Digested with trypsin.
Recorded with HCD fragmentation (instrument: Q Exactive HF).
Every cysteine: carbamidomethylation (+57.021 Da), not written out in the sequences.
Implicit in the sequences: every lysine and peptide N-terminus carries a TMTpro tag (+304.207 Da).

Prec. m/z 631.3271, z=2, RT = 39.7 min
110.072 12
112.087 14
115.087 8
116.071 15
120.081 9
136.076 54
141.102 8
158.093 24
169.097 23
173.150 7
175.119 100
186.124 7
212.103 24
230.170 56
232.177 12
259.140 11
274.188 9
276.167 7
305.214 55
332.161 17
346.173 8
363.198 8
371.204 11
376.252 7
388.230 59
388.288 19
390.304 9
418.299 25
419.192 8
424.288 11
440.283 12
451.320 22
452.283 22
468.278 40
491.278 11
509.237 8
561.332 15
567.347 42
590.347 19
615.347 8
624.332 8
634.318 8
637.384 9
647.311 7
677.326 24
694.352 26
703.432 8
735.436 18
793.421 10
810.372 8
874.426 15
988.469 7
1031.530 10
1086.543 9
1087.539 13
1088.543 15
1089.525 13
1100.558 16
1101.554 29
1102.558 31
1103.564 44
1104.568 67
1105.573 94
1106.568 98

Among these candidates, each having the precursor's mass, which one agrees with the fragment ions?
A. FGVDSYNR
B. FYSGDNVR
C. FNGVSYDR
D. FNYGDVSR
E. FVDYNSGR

B
Matches among the b and y ions: 4 for A, 10 for B, 4 for C, 4 for D and 4 for E.

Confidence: high
Annotation: imm. R-NH3 (112.09); imm. F (120.08); imm. Y (136.08); y(1)-NH3 (158.09); y(1) (175.12); y(2) (274.19); intact tag (305.21); y(3)-NH3 (371.20); y(3) (388.23); a(1) (424.29); b(1) (452.28); b(2) (615.35); y(6) (647.31); y(7) (810.37); b(5) (874.43); b(6) (988.47); b(7) (1087.54); b(7) isotope (1088.54)